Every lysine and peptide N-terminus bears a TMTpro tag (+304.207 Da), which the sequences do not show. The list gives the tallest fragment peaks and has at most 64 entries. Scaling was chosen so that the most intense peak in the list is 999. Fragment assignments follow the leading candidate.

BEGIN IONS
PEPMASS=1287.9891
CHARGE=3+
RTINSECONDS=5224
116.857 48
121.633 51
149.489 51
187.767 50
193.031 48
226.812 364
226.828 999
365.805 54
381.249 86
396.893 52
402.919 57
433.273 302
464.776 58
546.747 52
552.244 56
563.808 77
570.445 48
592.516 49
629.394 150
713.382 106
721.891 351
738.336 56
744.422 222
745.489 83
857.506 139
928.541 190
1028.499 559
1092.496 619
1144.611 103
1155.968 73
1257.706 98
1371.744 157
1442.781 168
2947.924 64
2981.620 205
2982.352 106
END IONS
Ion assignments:
| m/z | ion |
|---|---|
| 381.249 | int. PILG |
| 433.273 | b1 |
| 546.747 | y9++ |
| 552.244 | y4 |
| 629.394 | b3 |
| 744.422 | b4 |
| 857.506 | b5 |
| 928.541 | b6 |
| 1028.499 | y9-CH4SO |
| 1092.496 | y9 |
| 1144.611 | b8 |
| 1257.706 | b9 |
| 1371.744 | b10 |
| 1442.781 | b11 |
Candidate: QPVDIATDLNAPILGLYGGQDNSIPQESVETM(ox)R 0.90
Chemical formula: C160[13C]7H270N42[15N]2O58S
Calculated monoisotopic mass: 3860.9427 Da
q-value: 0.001
Residues the ladder does not order: P2-V3, T7-D8, P12-I24, P25-V29, E30-R33

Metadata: Digestion enzyme: trypsin. Mass spectrometer used: Orbitrap Fusion Lumos.